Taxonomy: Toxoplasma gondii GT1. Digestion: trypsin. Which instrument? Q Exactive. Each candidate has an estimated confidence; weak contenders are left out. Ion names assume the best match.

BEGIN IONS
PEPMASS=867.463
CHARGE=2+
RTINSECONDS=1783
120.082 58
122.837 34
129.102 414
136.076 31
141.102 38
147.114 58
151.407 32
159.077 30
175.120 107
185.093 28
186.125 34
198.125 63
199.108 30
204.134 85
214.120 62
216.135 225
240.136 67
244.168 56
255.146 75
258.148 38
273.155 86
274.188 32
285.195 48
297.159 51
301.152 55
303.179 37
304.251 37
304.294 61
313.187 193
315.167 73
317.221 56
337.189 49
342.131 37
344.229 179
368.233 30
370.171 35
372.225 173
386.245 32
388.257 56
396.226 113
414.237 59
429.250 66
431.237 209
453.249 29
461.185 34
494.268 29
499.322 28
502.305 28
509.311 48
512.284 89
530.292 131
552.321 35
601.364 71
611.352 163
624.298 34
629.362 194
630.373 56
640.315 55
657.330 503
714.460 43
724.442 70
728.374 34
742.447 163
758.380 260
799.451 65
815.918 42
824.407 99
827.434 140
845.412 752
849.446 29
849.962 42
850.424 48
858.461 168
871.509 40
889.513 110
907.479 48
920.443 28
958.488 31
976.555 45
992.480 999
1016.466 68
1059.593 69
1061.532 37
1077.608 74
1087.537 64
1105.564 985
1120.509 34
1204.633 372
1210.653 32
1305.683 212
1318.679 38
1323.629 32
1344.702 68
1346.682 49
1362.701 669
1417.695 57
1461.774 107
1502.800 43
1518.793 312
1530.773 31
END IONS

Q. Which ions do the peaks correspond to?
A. 120.082 [F immonium] | 159.077 [int(GT)] | 175.120 [y1] | 186.125 [int(KG)] | 198.125 [b2-H2O] | 199.108 [b2-NH3] | 214.120 [int(GVG)] | 216.135 [b2] | 240.136 [int(VGT-H2O)] | 255.146 [b3-H2O] | 258.148 [int(VGT)] | 273.155 [b3] | 285.195 [int(KGV)] | 303.179 [y2] | 315.167 [int(GVGT)] | 344.229 [a4] | 372.225 [b4] | 429.250 [b5] | 431.237 [y4] | 512.284 [b6-H2O] | 530.292 [b6] | 601.364 [a7] | 611.352 [b7-H2O] | 629.362 [b7] | 657.330 [y6] | 724.442 [b8-H2O] | 742.447 [b8] | 758.380 [y7] | 845.412 [y8] | 858.461 [precursor-H2O^2] | 871.509 [b9-H2O] | 889.513 [b9] | 976.555 [b10] | 992.480 [y9] | 1059.593 [b11-H2O] | 1105.564 [y10] | 1204.633 [y11] | 1305.683 [y12] | 1344.702 [y13-H2O] | 1362.701 [y13] | 1461.774 [y14] | 1518.793 [y15]

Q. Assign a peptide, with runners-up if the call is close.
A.
  SKGVGTVLFSTPEGAQR [0.99]

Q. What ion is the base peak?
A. The peak at m/z 992.480 is y9: the last 9 residues (FSTPEGAQR), charge 1+.